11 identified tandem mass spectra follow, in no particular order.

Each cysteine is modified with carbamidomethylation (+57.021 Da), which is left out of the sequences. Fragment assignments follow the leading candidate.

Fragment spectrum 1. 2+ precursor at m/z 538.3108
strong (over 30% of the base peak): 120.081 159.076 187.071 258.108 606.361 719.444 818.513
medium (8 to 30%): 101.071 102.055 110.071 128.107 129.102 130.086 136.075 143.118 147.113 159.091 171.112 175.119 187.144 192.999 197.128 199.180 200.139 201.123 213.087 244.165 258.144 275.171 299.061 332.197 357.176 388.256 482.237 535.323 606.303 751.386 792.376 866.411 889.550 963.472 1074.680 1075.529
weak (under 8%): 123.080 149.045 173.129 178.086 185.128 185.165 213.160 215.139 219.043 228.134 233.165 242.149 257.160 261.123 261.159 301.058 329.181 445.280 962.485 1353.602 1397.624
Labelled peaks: 147.113 = y1 +K, 275.171 = y2 +Q, 388.256 = y3 +L, 535.323 = y4 +F, 606.361 = y5 +A, 719.444 = y6 +I, 818.513 = y7 +V, 889.550 = y8 +A, 445.280 = y8++, 187.071 = b2 +DA, 258.108 = b3 +A, 357.176 = b4 +V, 129.102 = y1-H2O, 130.086 = y1-NH3, 257.160 = y2-H2O, 258.144 = y2-NH3, 159.076 = a2, 329.181 = a4, 143.118 = internal AV-CO, 171.112 = internal AV, 185.128 = internal IA, 185.165 = internal VI-CO, 213.160 = internal VI, 233.165 = internal FL-CO, 242.149 = internal LQ, 261.159 = internal FL, 332.197 = internal IAF, 101.071 = Imm-Q, 120.081 = Imm-F
Hits:
* DAAVIAFLQK 99%
Chemical formula: C50H82N12O14
Cleavages seen: 8 of 9
Order taken from the database: D1-A2

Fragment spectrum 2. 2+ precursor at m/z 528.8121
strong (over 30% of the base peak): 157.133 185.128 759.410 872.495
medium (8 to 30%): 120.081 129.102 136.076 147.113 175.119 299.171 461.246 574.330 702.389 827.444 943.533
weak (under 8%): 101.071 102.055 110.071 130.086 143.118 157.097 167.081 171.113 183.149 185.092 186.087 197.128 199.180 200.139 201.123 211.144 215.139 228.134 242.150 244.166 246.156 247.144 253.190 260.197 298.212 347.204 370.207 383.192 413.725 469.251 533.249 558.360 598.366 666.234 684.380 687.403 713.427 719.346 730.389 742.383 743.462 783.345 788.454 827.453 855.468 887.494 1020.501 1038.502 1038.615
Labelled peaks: 175.119 = y1 +R, 246.156 = y2 +A, 347.204 = y3 +T, 461.246 = y4 +N, 574.330 = y5 +I, 702.389 = y6 +Q, 759.410 = y7 +G, 872.495 = y8 +L, 943.533 = y9 +A, 185.128 = b2 +LA, 298.212 = b3 +L, 684.380 = y6-H2O, 742.383 = y7-NH3, 855.468 = y8-NH3, 157.133 = a2, 143.118 = internal LG-CO, 171.113 = internal LG, 186.087 = internal GQ, 200.139 = internal IN-CO, 228.134 = internal IN, 242.150 = internal QI, 299.171 = internal LGQ, 370.207 = internal ALGQ, 101.071 = Imm-Q
Hits:
* LALGQINTAR 99%
Chemical formula: C45H81N15O14
Cleavages seen: 9 of 9
Order taken from the database: none

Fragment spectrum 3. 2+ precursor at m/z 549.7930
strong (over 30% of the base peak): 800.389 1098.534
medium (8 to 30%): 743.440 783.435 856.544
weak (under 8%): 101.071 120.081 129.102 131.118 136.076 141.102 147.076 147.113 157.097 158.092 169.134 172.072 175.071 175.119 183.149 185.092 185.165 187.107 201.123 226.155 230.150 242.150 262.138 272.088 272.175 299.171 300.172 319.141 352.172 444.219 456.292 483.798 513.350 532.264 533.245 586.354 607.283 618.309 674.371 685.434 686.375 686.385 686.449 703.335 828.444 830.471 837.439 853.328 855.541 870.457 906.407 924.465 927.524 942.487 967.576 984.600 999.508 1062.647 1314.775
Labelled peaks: 147.113 = y1 +K, 262.138 = y2 +D, 618.309 = y6, 828.444 = y8 +PL, 942.487 = y10 +GG, 999.508 = y11 +G, 157.097 = b2 +VG, 837.439 = b10, 129.102 = a2
Hits:
* VGGGPLGEGLDK 90%
Chemical formula: C47H79N13O17
Cleavages seen: 6 of 11
Order taken from the database: P5-L6, G7-L10

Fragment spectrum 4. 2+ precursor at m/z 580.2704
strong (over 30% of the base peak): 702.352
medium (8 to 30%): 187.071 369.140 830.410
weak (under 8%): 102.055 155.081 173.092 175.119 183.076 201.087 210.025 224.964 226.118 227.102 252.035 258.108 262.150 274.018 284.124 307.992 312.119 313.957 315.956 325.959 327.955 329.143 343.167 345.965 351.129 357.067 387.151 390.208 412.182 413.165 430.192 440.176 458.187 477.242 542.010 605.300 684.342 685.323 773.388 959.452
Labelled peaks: 175.119 = y1 +R, 262.150 = y2 +S, 390.208 = y3 +Q, 477.242 = y4 +S, 605.300 = y5 +Q, 702.352 = y6 +P, 773.388 = y7 +A, 830.410 = y8 +G, 959.452 = y9 +E, 201.087 = b2 +EA, 387.151 = b4 +EG, 458.187 = b5 +A, 684.342 = y6-H2O, 685.323 = y6-NH3, 343.167 = y6-NH3++, 183.076 = b2-H2O, 312.119 = b3-H2O, 369.140 = b4-H2O, 440.176 = b5-H2O, 102.055 = a1, 173.092 = a2, 430.192 = a5, 187.071 = internal EG, 226.118 = internal PQ, 258.108 = internal AEG, 329.143 = internal AEGA
Hits:
* EAEGAPQSQSR 99%
Chemical formula: C45H74N16O20
Cleavages seen: 9 of 10
Protein: Uncharacterized protein LOC107761629 (LOC107761629, A0AC58T9L0)
Protein positions: 51-61
Order taken from the database: E1-A2

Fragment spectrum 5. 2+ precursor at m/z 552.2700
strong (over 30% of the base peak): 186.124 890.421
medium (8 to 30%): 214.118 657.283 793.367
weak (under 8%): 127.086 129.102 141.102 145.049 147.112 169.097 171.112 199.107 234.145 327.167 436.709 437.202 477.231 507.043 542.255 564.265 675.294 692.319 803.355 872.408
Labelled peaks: 147.112 = y1 +K, 234.145 = y2 +S, 477.231 = y4 +QD, 564.265 = y5 +S, 692.319 = y6 +Q, 793.367 = y7 +T, 890.421 = y8 +P, 214.118 = b2 +NV, 129.102 = y1-H2O, 675.294 = y6-NH3, 872.408 = y8-H2O, 436.709 = y8-H2O++, 437.202 = y8-NH3++, 186.124 = a2, 171.112 = internal PT-CO, 199.107 = internal PT, 327.167 = internal PTQ, 542.255 = internal PTQSQ, 657.283 = internal PTQSQD
Hits:
* NVPTQSQDSK 99%
Chemical formula: C44H74N14O19
Cleavages seen: 7 of 9
Order taken from the database: N1-V2, Q7-D8

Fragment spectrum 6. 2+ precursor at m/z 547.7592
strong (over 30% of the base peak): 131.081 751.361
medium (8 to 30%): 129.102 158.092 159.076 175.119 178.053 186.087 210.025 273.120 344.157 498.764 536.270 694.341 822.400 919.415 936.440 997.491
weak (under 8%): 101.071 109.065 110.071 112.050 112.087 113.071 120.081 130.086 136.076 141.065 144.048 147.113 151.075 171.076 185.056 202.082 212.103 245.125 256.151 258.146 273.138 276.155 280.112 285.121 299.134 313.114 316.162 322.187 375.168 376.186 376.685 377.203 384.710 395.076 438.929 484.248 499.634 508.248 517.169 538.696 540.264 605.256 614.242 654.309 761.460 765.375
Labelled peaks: 147.113 = y1 +K, 276.155 = y2 +E, 377.203 = y3 +T, 540.264 = y4 +Y, 654.309 = y5 +N, 751.361 = y6 +P, 376.186 = y6++, 822.400 = y7 +A, 936.440 = y8 +N, 159.076 = b2 +SA, 273.120 = b3 +N, 344.157 = b4 +A, 129.102 = y1-H2O, 130.086 = y1-NH3, 258.146 = y2-H2O, 919.415 = y8-NH3, 141.065 = b2-H2O, 131.081 = a2, 245.125 = a3, 316.162 = a4, 158.092 = internal AN-CO, 186.087 = internal AN, 212.103 = internal PN, 375.168 = internal PNY, 605.256 = internal PNYTE, 136.076 = Imm-Y
Hits:
* SANAPNYTEK 99%
Chemical formula: C46H71N13O18
Cleavages seen: 8 of 9
Order taken from the database: S1-A2

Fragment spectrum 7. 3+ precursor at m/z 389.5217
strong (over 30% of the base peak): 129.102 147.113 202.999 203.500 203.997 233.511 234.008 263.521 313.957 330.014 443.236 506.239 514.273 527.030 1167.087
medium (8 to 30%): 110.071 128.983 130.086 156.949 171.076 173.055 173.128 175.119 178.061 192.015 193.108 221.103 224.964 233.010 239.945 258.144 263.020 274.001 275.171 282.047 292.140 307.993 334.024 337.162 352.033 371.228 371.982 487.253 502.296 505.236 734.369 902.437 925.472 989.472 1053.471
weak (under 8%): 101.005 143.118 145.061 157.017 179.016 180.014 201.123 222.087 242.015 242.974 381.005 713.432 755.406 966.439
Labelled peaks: 147.113 = y1 +K, 275.171 = y2 +Q, 487.253 = y4 +PD, 966.439 = y8, 1053.471 = y9 +S, 201.123 = b2 +LS, 129.102 = y1-H2O, 130.086 = y1-NH3, 258.144 = y2-NH3, 755.406 = y7-CH4SO, 902.437 = y8-CH4SO, 989.472 = y9-CH4SO, 173.128 = a2
Hits:
* LSM[Oxidation]GM[Oxidation]KPDQK 90%
Chemical formula: C47H83N13O17S2
Cleavages seen: 5 of 9
Order taken from the database: M3-K6, P7-D8

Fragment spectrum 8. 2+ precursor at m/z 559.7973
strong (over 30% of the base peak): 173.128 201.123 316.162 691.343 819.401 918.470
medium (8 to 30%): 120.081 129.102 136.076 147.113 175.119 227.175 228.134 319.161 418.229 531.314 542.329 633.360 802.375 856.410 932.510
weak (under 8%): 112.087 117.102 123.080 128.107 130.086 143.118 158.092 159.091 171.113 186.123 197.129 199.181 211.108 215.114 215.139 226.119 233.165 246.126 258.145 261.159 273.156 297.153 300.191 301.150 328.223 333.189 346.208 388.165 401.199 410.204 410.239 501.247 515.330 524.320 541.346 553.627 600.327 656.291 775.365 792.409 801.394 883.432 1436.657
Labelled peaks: 147.113 = y1 +K, 319.161 = y3 +GD, 418.229 = y4 +V, 531.314 = y5 +I, 691.343 = y6 +C, 819.401 = y7 +Q, 410.204 = y7++, 918.470 = y8 +V, 201.123 = b2 +SI, 300.191 = b3 +V, 129.102 = y1-H2O, 130.086 = y1-NH3, 301.150 = y3-H2O, 401.199 = y4-NH3, 801.394 = y7-H2O, 802.375 = y7-NH3, 410.239 = b4-H2O, 173.128 = a2, 228.134 = internal VQ, 388.165 = internal VQC, 501.247 = internal IVQC
Hits:
* SIVQCIVGDK 99%
Chemical formula: C47H83N13O16S
Cleavages seen: 7 of 9
Order taken from the database: S1-I2, G8-D9

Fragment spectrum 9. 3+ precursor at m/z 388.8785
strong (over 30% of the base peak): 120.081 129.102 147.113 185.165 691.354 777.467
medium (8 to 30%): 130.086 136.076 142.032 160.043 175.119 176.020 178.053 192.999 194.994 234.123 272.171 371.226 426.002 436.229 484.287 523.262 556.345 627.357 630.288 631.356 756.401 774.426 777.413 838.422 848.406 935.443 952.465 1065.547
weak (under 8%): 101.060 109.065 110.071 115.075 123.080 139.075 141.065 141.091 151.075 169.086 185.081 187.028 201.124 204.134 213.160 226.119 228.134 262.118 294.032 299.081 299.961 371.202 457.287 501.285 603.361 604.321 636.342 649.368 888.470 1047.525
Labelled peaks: 175.119 = y1 +R, 272.171 = y2 +P, 457.287 = y4 +GK, 604.321 = y5 +M[Oxidation], 691.354 = y6 +S, 838.422 = y7 +F, 952.465 = y8 +N, 1065.547 = y9 +L, 213.160 = b2 +VL, 627.357 = y6-CH4SO, 774.426 = y7-CH4SO, 888.470 = y8-CH4SO, 935.443 = y8-NH3, 185.165 = a2, 120.081 = Imm-F
Hits:
* VLNFSM[Oxidation]GKPR 99%
Chemical formula: C51H85N15O14S
Cleavages seen: 8 of 9
Order taken from the database: G7-K8

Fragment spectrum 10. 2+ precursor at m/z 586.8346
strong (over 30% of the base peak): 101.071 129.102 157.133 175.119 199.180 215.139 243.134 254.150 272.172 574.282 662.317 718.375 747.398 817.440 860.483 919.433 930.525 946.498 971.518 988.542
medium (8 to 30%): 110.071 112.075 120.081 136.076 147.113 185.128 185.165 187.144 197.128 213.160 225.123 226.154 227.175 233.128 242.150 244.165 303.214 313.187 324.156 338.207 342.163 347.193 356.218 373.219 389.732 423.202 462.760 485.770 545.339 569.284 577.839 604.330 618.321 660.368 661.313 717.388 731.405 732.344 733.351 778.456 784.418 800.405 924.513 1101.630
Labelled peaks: 175.119 = y1 +R, 303.214 = y2 +K, 545.339 = y4 +LE, 660.368 = y5 +D, 747.398 = y6 +S, 860.483 = y7 +L, 988.542 = y8 +Q, 1101.630 = y9 +L, 185.128 = b2 +AL, 313.187 = b3 +Q, 971.518 = y8-NH3, 485.770 = y8-H2O++, 157.133 = a2, 101.071 = Imm-Q
Hits:
* ALQLSDLEKR 99%
Chemical formula: C50H89N15O17
Cleavages seen: 8 of 9
Order taken from the database: L7-E8

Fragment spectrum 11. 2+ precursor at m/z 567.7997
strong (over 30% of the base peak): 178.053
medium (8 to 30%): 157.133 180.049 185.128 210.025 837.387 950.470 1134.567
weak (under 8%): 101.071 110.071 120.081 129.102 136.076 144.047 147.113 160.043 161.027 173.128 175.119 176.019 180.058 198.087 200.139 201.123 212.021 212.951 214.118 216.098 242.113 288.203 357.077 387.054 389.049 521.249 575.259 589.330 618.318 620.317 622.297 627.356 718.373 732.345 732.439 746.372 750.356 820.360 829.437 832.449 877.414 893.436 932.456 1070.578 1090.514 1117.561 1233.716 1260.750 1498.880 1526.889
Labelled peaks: 175.119 = y1 +R, 521.249 = y4 +CSV, 622.297 = y5 +T, 750.356 = y6 +Q, 837.387 = y7 +S, 950.470 = y8 +L, 185.128 = b2 +AI, 732.345 = y6-H2O, 820.360 = y7-NH3, 932.456 = y8-H2O, 157.133 = a2, 101.071 = Imm-Q
Hits:
* AILSQTCSVR 99%
Chemical formula: C46H83N15O16S
Cleavages seen: 6 of 9
Order taken from the database: A1-I2, C7-V9

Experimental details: The material is from Nicotiana benthamiana. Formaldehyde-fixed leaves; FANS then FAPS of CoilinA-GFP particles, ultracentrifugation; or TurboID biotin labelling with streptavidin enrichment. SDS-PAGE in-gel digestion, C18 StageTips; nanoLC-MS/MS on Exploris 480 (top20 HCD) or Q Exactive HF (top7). Digestion was done with trypsin. These are deconvoluted peaks, so an ion of higher charge, the precursor included, can appear at its 1+ m/z.